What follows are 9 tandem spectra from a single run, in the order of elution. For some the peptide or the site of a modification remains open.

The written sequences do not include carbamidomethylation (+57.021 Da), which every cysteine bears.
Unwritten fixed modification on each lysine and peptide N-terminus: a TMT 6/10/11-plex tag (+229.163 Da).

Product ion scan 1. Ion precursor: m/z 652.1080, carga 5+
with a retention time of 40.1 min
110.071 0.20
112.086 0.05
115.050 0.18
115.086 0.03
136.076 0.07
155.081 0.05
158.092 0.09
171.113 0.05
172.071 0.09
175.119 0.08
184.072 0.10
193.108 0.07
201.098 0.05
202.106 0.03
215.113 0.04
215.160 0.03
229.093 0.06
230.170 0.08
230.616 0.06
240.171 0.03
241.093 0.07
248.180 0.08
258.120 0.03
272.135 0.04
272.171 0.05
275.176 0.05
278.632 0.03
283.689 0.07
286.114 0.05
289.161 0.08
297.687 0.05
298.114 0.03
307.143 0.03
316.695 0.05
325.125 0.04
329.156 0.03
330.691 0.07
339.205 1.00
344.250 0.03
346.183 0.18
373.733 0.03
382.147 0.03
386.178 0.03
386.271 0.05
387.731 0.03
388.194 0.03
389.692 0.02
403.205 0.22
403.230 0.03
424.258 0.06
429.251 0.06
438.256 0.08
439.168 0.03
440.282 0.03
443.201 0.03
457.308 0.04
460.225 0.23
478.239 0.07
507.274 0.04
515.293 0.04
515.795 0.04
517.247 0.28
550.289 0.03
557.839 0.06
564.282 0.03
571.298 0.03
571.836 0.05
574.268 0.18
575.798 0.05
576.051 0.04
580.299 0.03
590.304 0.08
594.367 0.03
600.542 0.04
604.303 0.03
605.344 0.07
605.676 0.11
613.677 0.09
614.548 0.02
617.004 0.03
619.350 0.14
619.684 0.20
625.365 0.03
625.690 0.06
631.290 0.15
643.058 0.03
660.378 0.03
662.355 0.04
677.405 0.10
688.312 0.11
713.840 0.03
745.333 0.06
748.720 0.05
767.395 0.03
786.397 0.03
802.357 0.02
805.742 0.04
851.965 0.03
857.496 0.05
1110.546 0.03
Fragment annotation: 175.119: y1, 289.161: y3, 346.183: y4, 403.205: y5, 202.106: y5^2, 460.225: y6, 230.616: y6^2, 517.247: y7, 574.268: y8, 631.290: y9, 688.312: y10, 745.333: y11, 802.357: y12, 386.271: b1, 457.308: b2, 594.367: b3, 297.687: b3^2, 388.194: b4^2, 564.282: b8^2, 158.092: y1-17, 215.113: y2-17, 272.135: y3-17, 329.156: y4-17, 386.178: y5-17, 443.201: y6-17, 440.282: b2-17, 677.405: b4-98, 339.205: b4-98^2, 387.731: b5-98^2, 438.256: b6-98^2, 478.239: b6-18^2, 515.293: b8-98^2, 571.836: b9-98^2, 115.050: internal GG, 155.081: internal PG, 171.113: internal GI, 172.071: internal GGG, 229.093: internal GGGG, 110.071: imm H, 112.086: imm R-17, 136.076: imm Y, 230.170: tag ion, 515.795: b8-98^2+i
Ranked matches:
1) RAHT(+79.97)PTPGIYMGRPTHSGGGGGGGGGGGGGGGGR (0.98)
Precursor mass error: -0.6 ppm | Bond coverage: 16 of 33

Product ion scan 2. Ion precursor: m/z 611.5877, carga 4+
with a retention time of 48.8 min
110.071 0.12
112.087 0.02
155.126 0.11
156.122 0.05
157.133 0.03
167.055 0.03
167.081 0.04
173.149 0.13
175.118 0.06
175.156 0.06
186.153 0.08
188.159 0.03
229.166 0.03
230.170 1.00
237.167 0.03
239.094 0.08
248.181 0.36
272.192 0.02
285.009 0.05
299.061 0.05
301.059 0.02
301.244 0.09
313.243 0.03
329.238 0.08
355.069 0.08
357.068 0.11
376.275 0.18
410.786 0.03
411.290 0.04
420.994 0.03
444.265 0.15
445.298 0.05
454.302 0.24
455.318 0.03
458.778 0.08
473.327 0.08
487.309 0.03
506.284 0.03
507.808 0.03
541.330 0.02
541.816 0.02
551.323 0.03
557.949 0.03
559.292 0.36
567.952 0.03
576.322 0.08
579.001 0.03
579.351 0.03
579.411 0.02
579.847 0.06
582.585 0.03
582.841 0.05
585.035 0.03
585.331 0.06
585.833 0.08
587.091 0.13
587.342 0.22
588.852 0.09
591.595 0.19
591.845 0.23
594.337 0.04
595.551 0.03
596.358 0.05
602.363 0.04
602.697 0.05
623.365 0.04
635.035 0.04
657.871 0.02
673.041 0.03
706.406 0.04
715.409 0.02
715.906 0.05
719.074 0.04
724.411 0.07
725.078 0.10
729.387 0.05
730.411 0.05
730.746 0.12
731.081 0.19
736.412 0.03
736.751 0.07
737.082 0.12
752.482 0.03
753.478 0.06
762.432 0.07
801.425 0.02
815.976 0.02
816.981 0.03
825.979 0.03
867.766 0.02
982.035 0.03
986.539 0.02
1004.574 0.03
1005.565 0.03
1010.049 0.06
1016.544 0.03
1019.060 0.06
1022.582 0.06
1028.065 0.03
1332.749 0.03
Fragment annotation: 376.275: y1, 410.786: y3^2, 454.302: y4^2, 588.852: y7^2, 329.238: b1, 444.265: b2, 559.292: b3, 458.778: b4^2, 445.298: y4-18^2, 579.847: y7-18^2, 623.365: y8-98^2, 1332.749: y9-98, 715.409: y10-98^2, 541.816: b6-18^2, 585.331: b7-98^2, 301.244: a1, 587.091: p-98^4, 801.425: internal PGDSSK, 230.170: tag ion, 585.833: b7-98^2+i, 587.342: p-98^4+i
Ranked matches:
1) VDDKPSS(+79.97)PGDSSKK (0.75)
2) VDDKPS(+79.97)SPGDSSKK (0.15)
3) VDDKPSSPGDS(+79.97)SKK (0.10)

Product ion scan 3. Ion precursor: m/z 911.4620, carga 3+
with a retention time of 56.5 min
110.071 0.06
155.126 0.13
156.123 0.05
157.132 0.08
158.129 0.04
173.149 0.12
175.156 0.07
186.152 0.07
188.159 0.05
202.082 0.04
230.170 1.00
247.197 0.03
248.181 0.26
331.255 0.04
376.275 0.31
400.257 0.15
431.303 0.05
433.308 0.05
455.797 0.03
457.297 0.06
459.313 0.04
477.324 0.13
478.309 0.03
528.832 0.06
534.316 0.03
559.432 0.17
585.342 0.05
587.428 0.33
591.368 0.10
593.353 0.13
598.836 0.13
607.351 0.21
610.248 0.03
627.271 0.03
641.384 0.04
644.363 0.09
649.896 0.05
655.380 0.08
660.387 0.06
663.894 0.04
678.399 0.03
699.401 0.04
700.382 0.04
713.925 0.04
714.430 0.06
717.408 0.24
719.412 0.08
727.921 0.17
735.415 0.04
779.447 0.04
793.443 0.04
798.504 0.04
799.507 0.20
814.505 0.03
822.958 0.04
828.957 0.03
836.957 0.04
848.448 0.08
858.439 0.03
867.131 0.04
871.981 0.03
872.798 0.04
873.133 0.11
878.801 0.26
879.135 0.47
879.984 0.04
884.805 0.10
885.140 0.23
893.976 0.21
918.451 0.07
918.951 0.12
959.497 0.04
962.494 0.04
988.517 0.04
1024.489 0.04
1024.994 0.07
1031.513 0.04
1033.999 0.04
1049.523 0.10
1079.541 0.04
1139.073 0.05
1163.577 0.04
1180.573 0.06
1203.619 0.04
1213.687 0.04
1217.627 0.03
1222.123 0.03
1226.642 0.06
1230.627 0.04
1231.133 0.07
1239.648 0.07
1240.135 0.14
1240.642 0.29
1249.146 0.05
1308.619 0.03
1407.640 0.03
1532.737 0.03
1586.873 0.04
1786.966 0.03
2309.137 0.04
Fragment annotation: 376.275: y1, 477.324: y2, 591.368: y3, 587.428: b1, 799.507: b3, 400.257: b3^2, 478.309: b4^2, 1213.687: b6, 607.351: b6^2, 663.894: b7^2, 727.921: b8^2, 793.443: b9^2, 836.957: b10^2, 1786.966: b11, 893.976: b11^2, 959.497: b12^2, 459.313: y2-18, 660.387: y4-98, 717.408: y5-98, 848.448: y6-98, 962.494: y7-98, 1049.523: y8-98, 1180.573: y9-98, 1308.619: y10-98, 918.451: y14-98^2, 1024.489: y16-98^2, 534.316: b5-17^2, 598.836: b6-17^2, 655.380: b7-17^2, 719.412: b8-17^2, 1079.541: b15-98^2, 559.432: a1, 878.801: p-98^3, 627.271: internal PDREE, 230.170: tag ion, 879.135: p-98^3+i, 918.951: y14-98^2+i, 1024.994: y16-98^2+i
Ranked matches:
1) KPDREEIQMSNMGS(+79.97)NTK (0.99)
Precursor mass error: -0.0 ppm | Bond coverage: 13 of 16

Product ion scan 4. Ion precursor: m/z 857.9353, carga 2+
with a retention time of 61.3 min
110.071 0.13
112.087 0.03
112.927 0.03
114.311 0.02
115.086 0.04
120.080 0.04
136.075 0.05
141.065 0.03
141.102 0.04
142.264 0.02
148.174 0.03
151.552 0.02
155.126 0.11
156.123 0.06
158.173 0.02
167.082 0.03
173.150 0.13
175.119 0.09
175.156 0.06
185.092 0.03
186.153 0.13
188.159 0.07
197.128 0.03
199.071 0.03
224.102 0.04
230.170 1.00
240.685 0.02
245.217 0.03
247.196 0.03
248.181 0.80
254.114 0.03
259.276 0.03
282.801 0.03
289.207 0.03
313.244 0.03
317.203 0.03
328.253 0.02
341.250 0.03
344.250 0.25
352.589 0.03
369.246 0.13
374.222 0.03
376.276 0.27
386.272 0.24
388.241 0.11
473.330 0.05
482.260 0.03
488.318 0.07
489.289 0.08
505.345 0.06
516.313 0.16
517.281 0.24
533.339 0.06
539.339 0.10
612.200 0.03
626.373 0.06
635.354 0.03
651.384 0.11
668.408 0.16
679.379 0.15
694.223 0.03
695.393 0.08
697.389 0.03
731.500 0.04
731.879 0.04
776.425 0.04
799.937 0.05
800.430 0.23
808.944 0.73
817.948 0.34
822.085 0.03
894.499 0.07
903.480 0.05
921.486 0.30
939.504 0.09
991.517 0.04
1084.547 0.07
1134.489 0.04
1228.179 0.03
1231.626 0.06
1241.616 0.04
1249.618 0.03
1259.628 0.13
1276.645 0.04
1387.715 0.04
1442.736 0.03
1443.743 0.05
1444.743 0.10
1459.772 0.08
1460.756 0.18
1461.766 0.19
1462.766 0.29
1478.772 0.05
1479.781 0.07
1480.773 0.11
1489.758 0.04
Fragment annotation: 376.276: y1, 539.339: y2, 626.373: y3, 386.272: b1, 533.339: b2, 695.393: y4-98, 921.486: y6-98, 1084.547: y7-98, 1231.626: y8-98, 516.313: b2-17, 679.379: b3-17, 776.425: b4-17, 991.517: b6-98, 1241.616: b8-98, 505.345: a2, 668.408: a3, 808.944: p-98^2, 112.087: imm R-17, 120.080: imm F, 136.075: imm Y, 230.170: tag ion
Ranked matches:
1) RFYPES(+79.97)SYK (0.98)
Precursor mass error: +1.6 ppm | Bond coverage: 5 of 8

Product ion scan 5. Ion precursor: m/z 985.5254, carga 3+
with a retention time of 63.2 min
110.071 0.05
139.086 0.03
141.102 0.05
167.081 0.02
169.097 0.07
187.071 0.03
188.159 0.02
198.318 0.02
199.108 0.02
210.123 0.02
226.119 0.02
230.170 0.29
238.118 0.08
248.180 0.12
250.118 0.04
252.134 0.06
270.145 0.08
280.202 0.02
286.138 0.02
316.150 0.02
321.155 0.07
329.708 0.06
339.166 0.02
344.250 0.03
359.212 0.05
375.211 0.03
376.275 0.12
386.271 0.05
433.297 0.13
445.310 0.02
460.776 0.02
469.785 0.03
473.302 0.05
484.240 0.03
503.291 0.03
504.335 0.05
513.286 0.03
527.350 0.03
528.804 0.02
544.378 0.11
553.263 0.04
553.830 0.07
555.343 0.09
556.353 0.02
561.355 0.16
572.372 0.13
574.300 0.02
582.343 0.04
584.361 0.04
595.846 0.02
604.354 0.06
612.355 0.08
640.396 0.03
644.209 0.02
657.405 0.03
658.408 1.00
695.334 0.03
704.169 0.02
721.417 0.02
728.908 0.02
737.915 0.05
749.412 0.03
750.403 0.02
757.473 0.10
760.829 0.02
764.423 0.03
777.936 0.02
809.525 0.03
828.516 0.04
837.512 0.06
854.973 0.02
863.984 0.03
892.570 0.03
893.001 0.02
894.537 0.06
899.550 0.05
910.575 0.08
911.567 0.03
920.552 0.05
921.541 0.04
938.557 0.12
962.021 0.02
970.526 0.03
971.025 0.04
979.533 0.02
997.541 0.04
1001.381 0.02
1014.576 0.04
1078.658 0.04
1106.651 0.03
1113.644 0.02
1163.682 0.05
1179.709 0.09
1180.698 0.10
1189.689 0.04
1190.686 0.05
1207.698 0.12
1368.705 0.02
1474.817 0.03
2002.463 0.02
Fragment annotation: 376.275: y1, 433.297: y2, 504.335: y3, 561.355: y4, 658.408: y5, 329.708: y5^2, 757.473: y6, 828.516: y7, 899.550: y8, 1014.576: y9, 1113.644: y10, 386.271: b1, 473.302: b2, 572.372: b3, 837.512: b6, 938.557: b7, 469.785: b7^2, 1106.651: b9, 553.830: b9^2, 1207.698: b10, 604.354: b10^2, 555.343: b3-17, 920.552: b7-18, 921.541: b7-17, 460.776: b7-18^2, 1189.689: b10-18, 1474.817: b13-98, 737.915: b13-98^2, 445.310: a2, 544.378: a3, 1078.658: a9, 1179.709: a10, 979.533: p-18^3, 141.102: internal PA-28, 169.097: internal PA, 187.071: internal DA, 199.108: internal TP, 226.119: internal PGA, 252.134: internal PAT-18, 270.145: internal PAT, 286.138: internal VDA, 316.150: internal TVD, 484.240: internal PATVD, 230.170: tag ion, 1190.686: b10-18+i
Ranked matches:
1) RSVPPATPATPTS(+79.97)PATVDAAVPGAGK (0.80)
2) RSVPPATPATPT(+79.97)SPATVDAAVPGAGK (0.15)

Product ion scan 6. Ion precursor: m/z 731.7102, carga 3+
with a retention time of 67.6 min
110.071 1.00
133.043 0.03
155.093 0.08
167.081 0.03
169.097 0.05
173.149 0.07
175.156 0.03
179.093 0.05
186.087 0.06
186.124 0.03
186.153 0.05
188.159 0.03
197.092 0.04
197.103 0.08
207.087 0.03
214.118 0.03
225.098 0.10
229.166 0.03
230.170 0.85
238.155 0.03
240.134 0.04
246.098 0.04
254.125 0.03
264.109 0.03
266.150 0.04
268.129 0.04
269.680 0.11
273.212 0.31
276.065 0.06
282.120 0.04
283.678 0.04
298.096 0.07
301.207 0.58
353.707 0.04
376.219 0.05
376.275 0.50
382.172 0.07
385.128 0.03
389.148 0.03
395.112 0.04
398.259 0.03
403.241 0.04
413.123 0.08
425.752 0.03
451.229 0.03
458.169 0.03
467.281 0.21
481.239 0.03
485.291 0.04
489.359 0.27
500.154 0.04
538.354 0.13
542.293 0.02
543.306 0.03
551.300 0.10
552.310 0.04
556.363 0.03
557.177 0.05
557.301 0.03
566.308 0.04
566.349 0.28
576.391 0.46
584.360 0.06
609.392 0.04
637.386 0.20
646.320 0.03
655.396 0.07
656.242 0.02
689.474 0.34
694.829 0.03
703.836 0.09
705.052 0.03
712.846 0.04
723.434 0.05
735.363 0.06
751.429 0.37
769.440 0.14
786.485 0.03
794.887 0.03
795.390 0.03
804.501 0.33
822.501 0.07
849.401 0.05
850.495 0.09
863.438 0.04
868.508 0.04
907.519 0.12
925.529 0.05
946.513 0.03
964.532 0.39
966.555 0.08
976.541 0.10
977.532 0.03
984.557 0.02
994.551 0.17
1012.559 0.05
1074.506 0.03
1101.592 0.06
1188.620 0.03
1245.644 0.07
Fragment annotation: 376.275: y1, 489.359: y2, 576.391: y3, 689.474: y4, 804.501: y5, 964.532: y6, 1101.592: y7, 551.300: y7^2, 1188.620: y8, 1245.644: y9, 301.207: b1, 398.259: b2, 735.363: b5, 849.401: b6, 786.485: y5-18, 946.513: y6-18, 542.293: y7-18^2, 467.281: b3-98, 566.349: b4-98, 646.320: b4-18, 637.386: b5-98, 751.429: b6-98, 850.495: b7-98, 907.519: b8-98, 994.551: b9-98, 1074.506: b9-18, 566.308: b10-98^2, 703.836: b12-98^2, 273.212: a1, 186.087: internal AN, 186.124: internal NV-28, 197.103: internal SH-28, 207.087: internal SH-18, 214.118: internal NV, 225.098: internal SH, 264.109: internal GSH-18, 276.065: internal CD, 282.120: internal GSH, 298.096: internal HC, 385.128: internal SHC, 389.148: internal CDL, 413.123: internal HCD, 500.154: internal SHCD, 110.071: imm H, 133.043: imm C(cam), 230.170: tag ion
Ranked matches:
1) APS(+79.97)VANVGSHCDLSLK (0.99)
Precursor mass error: +1.0 ppm | Bond coverage: 13 of 15

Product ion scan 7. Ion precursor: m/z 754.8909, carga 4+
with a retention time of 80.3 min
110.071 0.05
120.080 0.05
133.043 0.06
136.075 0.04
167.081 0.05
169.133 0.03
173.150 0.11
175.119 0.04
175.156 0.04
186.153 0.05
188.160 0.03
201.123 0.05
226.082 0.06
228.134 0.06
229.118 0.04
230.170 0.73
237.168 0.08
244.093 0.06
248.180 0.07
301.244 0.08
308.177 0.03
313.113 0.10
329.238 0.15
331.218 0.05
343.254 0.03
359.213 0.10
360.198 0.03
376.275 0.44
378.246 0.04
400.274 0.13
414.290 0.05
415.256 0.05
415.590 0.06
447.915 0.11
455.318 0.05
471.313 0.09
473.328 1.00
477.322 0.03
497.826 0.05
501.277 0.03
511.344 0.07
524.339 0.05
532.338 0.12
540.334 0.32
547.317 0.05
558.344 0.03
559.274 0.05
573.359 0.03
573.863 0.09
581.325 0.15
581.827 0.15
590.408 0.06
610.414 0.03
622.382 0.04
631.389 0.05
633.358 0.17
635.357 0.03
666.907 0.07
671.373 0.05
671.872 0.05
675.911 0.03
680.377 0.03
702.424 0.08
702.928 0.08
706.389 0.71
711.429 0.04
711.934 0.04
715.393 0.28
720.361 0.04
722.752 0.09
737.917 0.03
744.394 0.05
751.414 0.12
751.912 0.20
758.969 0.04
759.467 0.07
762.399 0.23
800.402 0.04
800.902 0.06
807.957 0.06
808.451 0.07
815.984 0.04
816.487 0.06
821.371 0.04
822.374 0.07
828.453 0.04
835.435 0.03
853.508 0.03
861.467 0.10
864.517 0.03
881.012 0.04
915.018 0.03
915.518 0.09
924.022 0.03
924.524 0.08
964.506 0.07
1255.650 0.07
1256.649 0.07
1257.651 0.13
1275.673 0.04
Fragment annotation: 376.275: y1, 473.328: y2, 237.168: y2^2, 633.358: y3, 762.399: y4, 861.467: y5, 329.238: b1, 400.274: b2, 471.313: b3, 800.402: b11^2, 455.318: y2-18, 744.394: y4-18, 540.334: b4-98, 497.826: b6-98^2, 581.325: b7-98^2, 680.377: b9-98^2, 720.361: b9-18^2, 751.414: b11-98^2, 807.957: b12-98^2, 301.244: a1, 133.043: imm C(cam), 230.170: tag ion, 581.827: b7-98^2+i, 751.912: b11-98^2+i, 800.902: b11^2+i
Ranked matches:
1) VAAS(+79.97)PKS(+79.97)PTAALNESLVECPK (0.98)
Precursor mass error: -0.6 ppm | Bond coverage: 9 of 20

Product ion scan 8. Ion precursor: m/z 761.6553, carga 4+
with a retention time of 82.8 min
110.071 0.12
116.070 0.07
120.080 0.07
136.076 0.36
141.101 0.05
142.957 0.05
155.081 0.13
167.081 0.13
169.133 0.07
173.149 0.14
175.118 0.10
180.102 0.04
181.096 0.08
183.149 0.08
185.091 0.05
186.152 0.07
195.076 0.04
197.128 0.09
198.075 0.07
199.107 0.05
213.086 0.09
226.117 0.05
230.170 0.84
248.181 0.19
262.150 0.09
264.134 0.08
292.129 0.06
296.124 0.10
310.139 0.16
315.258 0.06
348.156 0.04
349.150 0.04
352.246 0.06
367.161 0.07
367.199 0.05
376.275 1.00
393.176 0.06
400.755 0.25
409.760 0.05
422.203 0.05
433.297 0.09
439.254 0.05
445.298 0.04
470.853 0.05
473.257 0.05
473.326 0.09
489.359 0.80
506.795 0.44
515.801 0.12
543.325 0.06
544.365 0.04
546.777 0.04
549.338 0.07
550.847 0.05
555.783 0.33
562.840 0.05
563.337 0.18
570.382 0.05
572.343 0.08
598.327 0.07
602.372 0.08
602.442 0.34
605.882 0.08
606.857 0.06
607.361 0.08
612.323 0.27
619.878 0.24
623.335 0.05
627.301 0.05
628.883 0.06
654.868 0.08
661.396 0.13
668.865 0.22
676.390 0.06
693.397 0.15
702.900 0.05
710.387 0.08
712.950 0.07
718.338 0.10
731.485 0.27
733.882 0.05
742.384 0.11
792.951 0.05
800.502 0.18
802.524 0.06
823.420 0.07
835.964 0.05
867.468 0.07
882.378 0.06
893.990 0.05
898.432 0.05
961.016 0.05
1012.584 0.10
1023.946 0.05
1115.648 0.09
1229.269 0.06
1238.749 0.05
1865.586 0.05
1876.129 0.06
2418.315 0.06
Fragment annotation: 376.275: y1, 489.359: y2, 602.442: y3, 802.524: y5, 1115.648: y8, 606.857: y9^2, 731.485: b3, 555.783: b6^2, 612.323: b7^2, 668.865: b8^2, 742.384: b9^2, 800.502: b4-98, 400.755: b4-98^2, 1012.584: b6-98, 506.795: b6-98^2, 546.777: b6-18^2, 563.337: b7-98^2, 1238.749: b8-98, 619.878: b8-98^2, 693.397: b9-98^2, 867.468: b12-98^2, 155.081: internal GP, 185.091: internal PD-28, 213.086: internal PD, 264.134: internal YQ-28, 292.129: internal YQ, 310.139: internal PPD, 349.150: internal YQG, 367.161: internal GPPD, 439.254: internal PDLL, 445.298: internal SK, 627.301: internal PDTAEI, 136.076: imm Y, 230.170: tag ion, 607.361: y9^2+i
Ranked matches:
1) GSKS(+79.97)PDLLM(+15.99)YQGPPDTAEIIK (0.90)
2) GS(+79.97)KSPDLLM(+15.99)YQGPPDTAEIIK (0.10)
Precursor mass error: -1.2 ppm | Bond coverage: 11 of 20

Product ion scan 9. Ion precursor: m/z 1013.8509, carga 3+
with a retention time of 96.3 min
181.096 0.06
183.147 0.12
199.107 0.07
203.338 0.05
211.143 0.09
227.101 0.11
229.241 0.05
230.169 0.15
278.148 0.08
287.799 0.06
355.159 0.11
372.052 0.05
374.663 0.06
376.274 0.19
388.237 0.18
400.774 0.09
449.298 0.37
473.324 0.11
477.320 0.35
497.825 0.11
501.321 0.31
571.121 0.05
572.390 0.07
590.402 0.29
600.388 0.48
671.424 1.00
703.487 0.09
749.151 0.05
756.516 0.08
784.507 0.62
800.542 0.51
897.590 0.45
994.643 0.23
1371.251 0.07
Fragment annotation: 376.274: y1, 477.320: y2, 590.402: y3, 703.487: y4, 800.542: y5, 400.774: y5^2, 897.590: y6, 449.298: y6^2, 994.643: y7, 497.825: y7^2, 388.237: b2, 501.321: b3, 600.388: b4, 671.424: b5, 784.507: b6, 572.390: y3-18, 473.324: a3, 756.516: a6, 183.147: internal LP-28, 199.107: internal PE-28, 211.143: internal LP, 227.101: internal PE, 355.159: internal PEQ, 230.169: tag ion
Ranked matches:
1) ASLVALPEQT(+79.97)ASEEET(+79.97)PPPLLTK (0.50)
2) ASLVALPEQTAS(+79.97)EEET(+79.97)PPPLLTK (0.35)
3) ASLVALPEQT(+79.97)AS(+79.97)EEETPPPLLTK (0.10)

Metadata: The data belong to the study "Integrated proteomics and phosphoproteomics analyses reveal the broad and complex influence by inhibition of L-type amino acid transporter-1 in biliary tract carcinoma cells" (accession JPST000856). Derived from Homo sapiens. Conditions of this sample: strain: HuCCT1; material: biliary tract cancer cells; extract: IMAC phosphopeptide enrichment. Protein digestion was performed with trypsin. Spectra were acquired on Q Exactive.